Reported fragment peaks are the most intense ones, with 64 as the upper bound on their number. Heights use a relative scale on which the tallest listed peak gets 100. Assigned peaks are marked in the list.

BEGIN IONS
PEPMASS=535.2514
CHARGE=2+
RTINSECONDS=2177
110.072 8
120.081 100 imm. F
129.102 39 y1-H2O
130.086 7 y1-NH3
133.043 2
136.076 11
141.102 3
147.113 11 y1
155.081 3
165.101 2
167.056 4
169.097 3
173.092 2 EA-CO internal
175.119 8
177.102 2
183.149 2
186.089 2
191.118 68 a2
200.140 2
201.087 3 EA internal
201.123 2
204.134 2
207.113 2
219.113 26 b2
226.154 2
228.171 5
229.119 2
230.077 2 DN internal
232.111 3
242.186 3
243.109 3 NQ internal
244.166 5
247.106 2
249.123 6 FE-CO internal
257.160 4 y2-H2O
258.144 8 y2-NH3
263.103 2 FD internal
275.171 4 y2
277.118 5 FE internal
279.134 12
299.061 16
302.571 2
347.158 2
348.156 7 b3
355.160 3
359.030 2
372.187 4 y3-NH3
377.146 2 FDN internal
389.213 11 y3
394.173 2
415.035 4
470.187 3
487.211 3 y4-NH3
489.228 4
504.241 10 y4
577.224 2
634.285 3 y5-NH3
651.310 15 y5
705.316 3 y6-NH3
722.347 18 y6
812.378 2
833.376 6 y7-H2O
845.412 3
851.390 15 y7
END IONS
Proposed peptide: AFEAFDNQK
Confidence in the match: firm, 99%
Elemental formula: C48H68N12O16 | Theoretical neutral mass: 1068.4876 Da | Error: +0.6 ppm | Matched intensity: 73% | Bond coverage: 7 of 8 | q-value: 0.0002 | From protein: EF-hand domain-containing protein (GEV33_011370, A0A8J6L9X2) | Position in protein: 96-104 | Order not shown by the fragments: A1-F2

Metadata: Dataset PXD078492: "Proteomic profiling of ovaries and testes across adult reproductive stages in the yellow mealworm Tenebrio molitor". Derived from Tenebrio molitor. Gonad proteins digested to peptides; EASY-nLC 1200 with C18 trap and 15 cm analytical column, 120-min gradient, Q Exactive HF, data-dependent acquisition. Experimental condition: material: ovary; time: 1 days post-eclosion. Peptides were produced with trypsin as the protease. MS instrument: Q Exactive HF | fragmentation: HCD.